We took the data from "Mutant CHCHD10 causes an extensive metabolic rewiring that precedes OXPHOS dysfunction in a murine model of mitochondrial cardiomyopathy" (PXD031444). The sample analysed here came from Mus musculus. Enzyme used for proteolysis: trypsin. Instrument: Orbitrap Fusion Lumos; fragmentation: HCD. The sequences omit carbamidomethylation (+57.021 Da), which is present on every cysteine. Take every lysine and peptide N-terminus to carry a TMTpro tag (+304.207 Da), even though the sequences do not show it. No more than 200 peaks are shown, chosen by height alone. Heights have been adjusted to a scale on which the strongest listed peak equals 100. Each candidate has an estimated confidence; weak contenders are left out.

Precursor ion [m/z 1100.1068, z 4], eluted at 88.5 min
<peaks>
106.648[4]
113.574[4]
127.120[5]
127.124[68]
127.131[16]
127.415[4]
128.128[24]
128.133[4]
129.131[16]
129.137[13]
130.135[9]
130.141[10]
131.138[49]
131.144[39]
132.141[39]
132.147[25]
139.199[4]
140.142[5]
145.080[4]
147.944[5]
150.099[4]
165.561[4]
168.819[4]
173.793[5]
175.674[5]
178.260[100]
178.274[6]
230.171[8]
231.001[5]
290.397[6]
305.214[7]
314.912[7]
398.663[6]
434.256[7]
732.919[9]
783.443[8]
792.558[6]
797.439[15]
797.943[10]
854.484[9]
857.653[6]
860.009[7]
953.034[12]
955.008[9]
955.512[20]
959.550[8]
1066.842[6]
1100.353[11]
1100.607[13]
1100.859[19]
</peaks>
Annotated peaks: 959.550 y5, 860.009 y10²⁺, 953.034 y12²⁺ +GE, 434.256 b1 +E, 732.919 b7²⁺, 797.439 b8²⁺ +E, 955.008 b11²⁺ +ISD, 305.214 cleaved tag, 127.120 reporter ion, 127.124 reporter ion, 127.131 reporter ion, 128.128 reporter ion, 128.133 reporter ion, 129.131 reporter ion, 129.137 reporter ion, 130.135 reporter ion, 130.141 reporter ion, 131.138 reporter ion, 131.144 reporter ion, 132.141 reporter ion, 132.147 reporter ion, 797.943 b8²⁺ 13C
Proposed sequence: ENKNLQEEISDLTEQLGEGGKNVHELEK (90%)
Mods: only the fixed ones
Monoisotopic mass: 4396.3868 Da
Error: +2.6 ppm
Bond coverage: 7 of 27
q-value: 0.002
From protein: Myosin-6 (Myh6, Q02566)
Residues: 1503-1530
Taxon: Mus musculus